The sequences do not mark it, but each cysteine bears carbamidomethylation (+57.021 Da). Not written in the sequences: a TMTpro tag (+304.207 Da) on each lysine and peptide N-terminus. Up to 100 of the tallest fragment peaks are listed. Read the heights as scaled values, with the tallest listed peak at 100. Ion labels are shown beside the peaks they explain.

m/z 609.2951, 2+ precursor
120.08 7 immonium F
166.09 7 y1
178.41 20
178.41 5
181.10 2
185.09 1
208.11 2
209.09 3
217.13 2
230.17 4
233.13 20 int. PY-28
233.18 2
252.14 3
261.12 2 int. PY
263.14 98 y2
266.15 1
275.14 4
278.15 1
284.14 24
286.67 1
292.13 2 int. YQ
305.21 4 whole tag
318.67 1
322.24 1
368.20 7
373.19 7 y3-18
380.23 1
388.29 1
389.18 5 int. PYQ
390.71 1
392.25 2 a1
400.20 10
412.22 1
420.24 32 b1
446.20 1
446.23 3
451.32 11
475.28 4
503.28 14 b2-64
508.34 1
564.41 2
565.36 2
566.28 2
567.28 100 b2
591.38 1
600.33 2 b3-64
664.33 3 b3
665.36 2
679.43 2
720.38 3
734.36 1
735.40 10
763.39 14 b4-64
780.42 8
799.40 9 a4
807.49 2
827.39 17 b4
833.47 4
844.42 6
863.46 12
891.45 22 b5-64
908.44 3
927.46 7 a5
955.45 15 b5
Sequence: DM[Oxidation]PYQPF, probability 0.99
Calculated mass: 1216.5759 Da
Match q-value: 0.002
Source protein: Eukaryotic translation initiation factor 3 subunit D (EIF3D, O15371)
Location: 27-33
Species: Homo sapiens
Observed mass: 1216.576 Da
Peptide ends: one end was not made by the enzyme

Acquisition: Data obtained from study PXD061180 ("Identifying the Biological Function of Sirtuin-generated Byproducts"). The biological material was derived from Homo sapiens. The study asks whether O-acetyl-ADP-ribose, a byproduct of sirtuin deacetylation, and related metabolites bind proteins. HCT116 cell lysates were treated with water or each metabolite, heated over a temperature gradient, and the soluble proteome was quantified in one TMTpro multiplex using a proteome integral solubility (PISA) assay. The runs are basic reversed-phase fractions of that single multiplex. The digestion used trypsin. Acquired on Orbitrap Fusion Lumos with HCD.